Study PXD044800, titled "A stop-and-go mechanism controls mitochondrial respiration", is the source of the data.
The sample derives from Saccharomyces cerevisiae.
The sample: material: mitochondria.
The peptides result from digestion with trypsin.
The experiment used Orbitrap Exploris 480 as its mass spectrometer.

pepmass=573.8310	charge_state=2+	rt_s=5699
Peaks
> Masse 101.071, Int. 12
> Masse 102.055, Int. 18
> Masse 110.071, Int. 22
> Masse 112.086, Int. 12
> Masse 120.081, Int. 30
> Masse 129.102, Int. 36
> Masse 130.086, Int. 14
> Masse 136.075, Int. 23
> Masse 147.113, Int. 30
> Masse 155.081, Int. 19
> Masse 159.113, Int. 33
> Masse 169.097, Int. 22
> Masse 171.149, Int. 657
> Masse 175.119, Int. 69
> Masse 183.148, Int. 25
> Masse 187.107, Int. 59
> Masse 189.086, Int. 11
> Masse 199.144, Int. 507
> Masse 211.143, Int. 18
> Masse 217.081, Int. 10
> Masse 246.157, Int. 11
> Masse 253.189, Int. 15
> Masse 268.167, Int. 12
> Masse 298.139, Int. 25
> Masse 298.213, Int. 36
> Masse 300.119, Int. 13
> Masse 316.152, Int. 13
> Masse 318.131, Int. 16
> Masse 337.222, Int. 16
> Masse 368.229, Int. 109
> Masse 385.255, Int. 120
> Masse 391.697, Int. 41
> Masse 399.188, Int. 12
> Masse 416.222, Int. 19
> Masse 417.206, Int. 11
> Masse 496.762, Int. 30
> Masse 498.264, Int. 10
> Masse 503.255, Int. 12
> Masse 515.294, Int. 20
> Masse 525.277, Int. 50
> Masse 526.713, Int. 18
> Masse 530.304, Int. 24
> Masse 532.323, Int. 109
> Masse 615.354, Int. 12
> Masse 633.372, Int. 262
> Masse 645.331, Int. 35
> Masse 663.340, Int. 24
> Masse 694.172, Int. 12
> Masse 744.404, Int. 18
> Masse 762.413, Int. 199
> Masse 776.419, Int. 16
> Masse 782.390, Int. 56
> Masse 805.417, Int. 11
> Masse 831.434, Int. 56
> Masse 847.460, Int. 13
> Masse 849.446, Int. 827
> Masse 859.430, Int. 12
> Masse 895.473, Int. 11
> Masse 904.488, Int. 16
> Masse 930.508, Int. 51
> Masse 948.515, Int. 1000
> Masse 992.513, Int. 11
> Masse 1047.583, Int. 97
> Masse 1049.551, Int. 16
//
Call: VVVSETFPLR
Chance of being right: 99%
PTMs: none; Elemental formula: C53H87N13O15; Theoretical neutral mass: 1145.6445 Da; Mass error: +2.6 ppm; Intensity explained: 83%; Cleavages seen: 7 of 9; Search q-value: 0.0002; Precursor neutral mass: 1145.647 Da
Matched peaks: 948.515 y8, 849.446 y7, 171.149 a2, 199.144 b2, 633.372 y5, 385.255 y3, 368.229 y3-NH3, 532.323 y4, 1047.583 y9, 175.119 y1, 187.107 VS internal, 831.434 y7-H2O, 930.508 y8-H2O, 298.213 b3, 159.113 VS-CO internal, 120.081 Imm-F, 298.139 VSE-H2O internal, 183.148 PL-CO internal, 169.097 VS-H2O internal, 515.294 y4-NH3, 416.222 y7-H2O++, 102.055 Imm-E, 211.143 PL internal, 318.131 SET internal, 300.119 SET-H2O internal, 316.152 VSE internal, 112.086 Imm-R-NH3, 189.086 SE-CO internal, 217.081 SE internal